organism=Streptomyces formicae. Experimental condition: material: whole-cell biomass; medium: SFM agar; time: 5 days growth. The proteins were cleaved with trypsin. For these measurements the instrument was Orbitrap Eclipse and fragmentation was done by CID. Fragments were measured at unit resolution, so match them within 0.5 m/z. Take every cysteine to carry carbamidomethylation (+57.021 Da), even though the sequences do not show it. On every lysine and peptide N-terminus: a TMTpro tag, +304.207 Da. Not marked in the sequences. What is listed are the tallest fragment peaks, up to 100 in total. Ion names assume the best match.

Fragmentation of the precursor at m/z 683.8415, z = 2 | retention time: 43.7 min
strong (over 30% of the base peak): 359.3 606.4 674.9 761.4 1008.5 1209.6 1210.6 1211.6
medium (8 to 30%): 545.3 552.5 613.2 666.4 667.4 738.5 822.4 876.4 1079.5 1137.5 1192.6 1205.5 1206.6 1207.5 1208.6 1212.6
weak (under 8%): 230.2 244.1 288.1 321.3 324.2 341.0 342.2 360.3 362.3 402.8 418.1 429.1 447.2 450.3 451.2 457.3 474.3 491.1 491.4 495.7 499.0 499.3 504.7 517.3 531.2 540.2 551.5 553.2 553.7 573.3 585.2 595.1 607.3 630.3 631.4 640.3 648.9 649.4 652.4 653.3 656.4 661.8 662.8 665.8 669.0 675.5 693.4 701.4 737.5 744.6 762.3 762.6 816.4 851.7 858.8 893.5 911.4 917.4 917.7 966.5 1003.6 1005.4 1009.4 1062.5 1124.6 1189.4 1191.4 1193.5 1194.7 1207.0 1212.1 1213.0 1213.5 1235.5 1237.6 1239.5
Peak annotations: 359.3 y3 +ALR, 474.3 y4 +D, 545.3 y5 +A, 761.4 y7 +SE, 876.4 y8 +D, 1005.4 y9 +E, 362.3 b1 +G, 491.4 b2 +E, 606.4 b3 +D, 693.4 b4 +S, 822.4 b5 +E, 893.5 b6 +A, 1008.5 b7 +D, 1079.5 b8 +A, 1192.6 b9 +L, 656.4 y6-H2O, 674.9 precursor-H2O++, 360.3 y3 M+1, 607.3 b3 M+1, 762.3 y7 M+1, 1009.4 b7 M+1, 1193.5 b9 M+1
Best candidate: GEDSEADALR 0.99
Calculated monoisotopic mass: 1365.6697 Da
Precursor error: -0.9 ppm
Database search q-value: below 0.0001
Observed mass: 1365.668 Da
Stretches of unproven order: none